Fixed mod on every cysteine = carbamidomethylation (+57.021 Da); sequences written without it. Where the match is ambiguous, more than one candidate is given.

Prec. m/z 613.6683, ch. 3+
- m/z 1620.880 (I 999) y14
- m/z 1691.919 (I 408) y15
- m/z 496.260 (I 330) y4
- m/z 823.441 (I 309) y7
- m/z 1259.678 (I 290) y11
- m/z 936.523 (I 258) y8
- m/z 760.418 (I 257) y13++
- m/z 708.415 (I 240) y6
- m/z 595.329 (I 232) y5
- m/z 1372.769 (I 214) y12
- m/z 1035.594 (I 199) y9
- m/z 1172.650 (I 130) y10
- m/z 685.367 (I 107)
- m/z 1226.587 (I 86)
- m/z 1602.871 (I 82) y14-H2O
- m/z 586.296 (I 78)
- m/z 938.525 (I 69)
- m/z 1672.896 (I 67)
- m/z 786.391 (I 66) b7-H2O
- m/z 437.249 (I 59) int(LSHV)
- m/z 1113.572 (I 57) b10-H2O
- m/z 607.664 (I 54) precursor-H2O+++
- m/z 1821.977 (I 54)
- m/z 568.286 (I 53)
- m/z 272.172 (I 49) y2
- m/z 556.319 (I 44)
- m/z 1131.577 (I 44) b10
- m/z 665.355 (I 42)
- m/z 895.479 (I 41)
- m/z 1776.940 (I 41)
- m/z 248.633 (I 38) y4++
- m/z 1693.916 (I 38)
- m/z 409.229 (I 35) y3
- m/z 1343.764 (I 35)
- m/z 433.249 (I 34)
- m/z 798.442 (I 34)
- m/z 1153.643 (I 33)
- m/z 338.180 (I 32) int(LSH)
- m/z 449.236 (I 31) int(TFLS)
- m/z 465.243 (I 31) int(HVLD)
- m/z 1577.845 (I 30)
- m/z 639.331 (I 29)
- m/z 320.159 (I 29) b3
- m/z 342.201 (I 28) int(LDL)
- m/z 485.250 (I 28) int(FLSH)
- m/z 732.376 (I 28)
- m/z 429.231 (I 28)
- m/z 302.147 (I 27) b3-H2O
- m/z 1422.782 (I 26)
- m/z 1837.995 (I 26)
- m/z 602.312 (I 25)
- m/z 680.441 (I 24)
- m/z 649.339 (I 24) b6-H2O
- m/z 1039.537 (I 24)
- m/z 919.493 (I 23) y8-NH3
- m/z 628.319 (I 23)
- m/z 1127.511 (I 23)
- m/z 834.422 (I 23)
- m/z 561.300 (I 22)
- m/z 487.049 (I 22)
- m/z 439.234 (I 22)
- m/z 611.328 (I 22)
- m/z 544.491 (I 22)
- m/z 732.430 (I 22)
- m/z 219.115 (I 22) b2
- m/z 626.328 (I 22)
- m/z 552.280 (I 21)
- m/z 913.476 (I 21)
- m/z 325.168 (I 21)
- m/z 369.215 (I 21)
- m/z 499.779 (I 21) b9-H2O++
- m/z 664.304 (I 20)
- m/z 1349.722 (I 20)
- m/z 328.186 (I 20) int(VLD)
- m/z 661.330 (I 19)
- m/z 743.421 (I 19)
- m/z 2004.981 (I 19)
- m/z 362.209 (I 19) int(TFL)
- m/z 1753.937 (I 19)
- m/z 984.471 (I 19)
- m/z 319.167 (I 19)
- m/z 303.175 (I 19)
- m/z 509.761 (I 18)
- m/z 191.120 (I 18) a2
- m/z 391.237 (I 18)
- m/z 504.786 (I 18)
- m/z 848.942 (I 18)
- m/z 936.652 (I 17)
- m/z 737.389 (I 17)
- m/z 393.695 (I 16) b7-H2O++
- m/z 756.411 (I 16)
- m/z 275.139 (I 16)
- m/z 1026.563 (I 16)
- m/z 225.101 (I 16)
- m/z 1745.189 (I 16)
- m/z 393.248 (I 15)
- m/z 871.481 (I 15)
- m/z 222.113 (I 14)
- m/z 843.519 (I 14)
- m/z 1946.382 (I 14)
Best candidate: FATFLSHVLDLVSHPR (confidence 0.99)
Modified residues: none
Elemental formula: C86H131N23O22
Theoretical neutral mass: 1837.9839 Da
Error: -0.5 ppm
Backbone bonds with an ion: 14 of 15
Precursor neutral mass: 1837.983 Da
Cleavage: one end was not made by the enzyme
Stretches of unproven order: P15-R16

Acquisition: Sample: Mus musculus. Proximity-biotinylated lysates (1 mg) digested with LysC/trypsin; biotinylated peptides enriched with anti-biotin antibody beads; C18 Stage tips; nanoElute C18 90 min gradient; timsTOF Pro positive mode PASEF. Sample conditions: treatment: proximity-dependent biotinylation of Lima1 interactors; extract: anti-biotin antibody enrichment of biotinylated peptides. The protein sample was treated with trypsin for digestion. Acquired on timsTOF Pro. Fragment peaks have been charge-reduced to 1+ wherever their charge could be determined.